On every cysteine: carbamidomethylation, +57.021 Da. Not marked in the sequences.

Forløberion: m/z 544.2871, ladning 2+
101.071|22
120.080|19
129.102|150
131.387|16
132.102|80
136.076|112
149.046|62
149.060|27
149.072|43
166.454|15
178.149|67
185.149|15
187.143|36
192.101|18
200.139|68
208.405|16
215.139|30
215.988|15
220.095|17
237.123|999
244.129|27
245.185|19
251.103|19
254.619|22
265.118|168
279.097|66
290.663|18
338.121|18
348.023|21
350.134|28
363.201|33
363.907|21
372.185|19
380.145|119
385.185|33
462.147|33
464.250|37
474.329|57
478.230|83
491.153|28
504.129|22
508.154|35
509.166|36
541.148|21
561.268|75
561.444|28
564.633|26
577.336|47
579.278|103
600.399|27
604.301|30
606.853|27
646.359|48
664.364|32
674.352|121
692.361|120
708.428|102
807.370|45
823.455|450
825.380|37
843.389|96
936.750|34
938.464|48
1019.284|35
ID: TYDYAKTIL
Assignment confidence: 99%
Molecular formula: C51H78N10O16; Calculated monoisotopic mass: 1086.5597 Da; Explained intensity: 62%; Cleavages seen: 5 of 8; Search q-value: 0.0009; From protein: ATP-citrate synthase (ACLY, P53396); Protein positions: 316-324; Residues whose order the peaks leave open: T1-Y2, Y4-A5, K6-T7
Matched peaks: [(132.10, "y1"), (136.08, "imm(Y)"), (187.14, "internal TI-28"), (200.14, "internal AK"), (215.14, "internal TI"), (237.12, "a2"), (245.19, "y2"), (251.10, "internal YD-28"), (265.12, "b2"), (279.10, "internal YD"), (350.13, "internal DYA"), (363.20, "internal YAK"), (380.15, "b3"), (464.25, "internal YAKT"), (474.33, "y4"), (478.23, "internal DYAK"), (708.43, "y6"), (823.46, "y7"), (825.38, "b7-18"), (843.39, "b7"), (938.46, "b8-18")]

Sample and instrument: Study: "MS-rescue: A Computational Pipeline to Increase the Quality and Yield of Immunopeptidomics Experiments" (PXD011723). Sample: Homo sapiens. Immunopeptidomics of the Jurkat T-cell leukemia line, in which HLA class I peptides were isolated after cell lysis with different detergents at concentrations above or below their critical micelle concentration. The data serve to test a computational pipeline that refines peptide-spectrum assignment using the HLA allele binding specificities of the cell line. The samples were not digested with a protease. Measurements were performed with Orbitrap Fusion Lumos as the instrument.